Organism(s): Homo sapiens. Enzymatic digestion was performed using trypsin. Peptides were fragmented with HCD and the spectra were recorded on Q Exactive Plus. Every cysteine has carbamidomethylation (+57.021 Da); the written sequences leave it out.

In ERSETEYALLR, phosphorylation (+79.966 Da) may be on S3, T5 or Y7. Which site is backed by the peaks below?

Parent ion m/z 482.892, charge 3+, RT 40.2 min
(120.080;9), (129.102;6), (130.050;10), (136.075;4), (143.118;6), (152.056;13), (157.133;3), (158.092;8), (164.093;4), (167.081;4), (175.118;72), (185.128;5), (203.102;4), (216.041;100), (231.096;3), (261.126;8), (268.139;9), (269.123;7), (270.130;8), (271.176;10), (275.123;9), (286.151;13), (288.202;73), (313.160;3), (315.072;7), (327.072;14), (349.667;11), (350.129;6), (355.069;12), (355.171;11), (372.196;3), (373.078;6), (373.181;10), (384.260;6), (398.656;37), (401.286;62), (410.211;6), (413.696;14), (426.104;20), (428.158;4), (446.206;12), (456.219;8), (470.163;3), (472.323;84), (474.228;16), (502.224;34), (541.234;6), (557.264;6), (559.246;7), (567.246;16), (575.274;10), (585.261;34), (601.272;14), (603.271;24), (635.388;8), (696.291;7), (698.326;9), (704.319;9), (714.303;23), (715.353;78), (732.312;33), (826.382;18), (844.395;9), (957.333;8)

The residue carrying it is Y7: ERSETEY[Phospho]ALLR. Placement on Y7 fits b5 at 603.271, y5 at 715.353 and b6 at 732.312; placement on T5 does not. Checked against b4 at 502.224, y5 at 715.353 and b6 at 732.312: Y7 fits, no fit for S3.

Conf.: 99%
Peaks accounted for: 216.041 Imm-Y(ph), 472.323 y4, 715.353 y5, 288.202 y2, 175.118 y1, 401.286 y3, 502.224 b4, 585.261 b5-H2O, 732.312 b6, 603.271 b5, 714.303 b6-H2O, 826.382 y6-H2O, 474.228 a4, 413.696 y6-H2O²⁺, 286.151 b2, 355.069 int(EY[Phospho]-H2O), 355.171 b3-H2O, 349.667 y5-NH3²⁺, 271.176 y2-NH3, 373.181 b3, 575.274 a5, 268.139 b2-H2O, 704.319 a6, 844.395 y6, 698.326 y5-NH3, 158.092 y1-NH3, 957.333 b7-H2O, 269.123 b2-NH3, 315.072 int(Y[Phospho]A), 373.078 int(EY[Phospho]), 384.260 y3-NH3, 185.128 int(AL), 136.075 Imm-Y, 428.158 int(Y[Phospho]AL), 203.102 int(ET-CO), 231.096 int(ET), 157.133 int(AL-CO)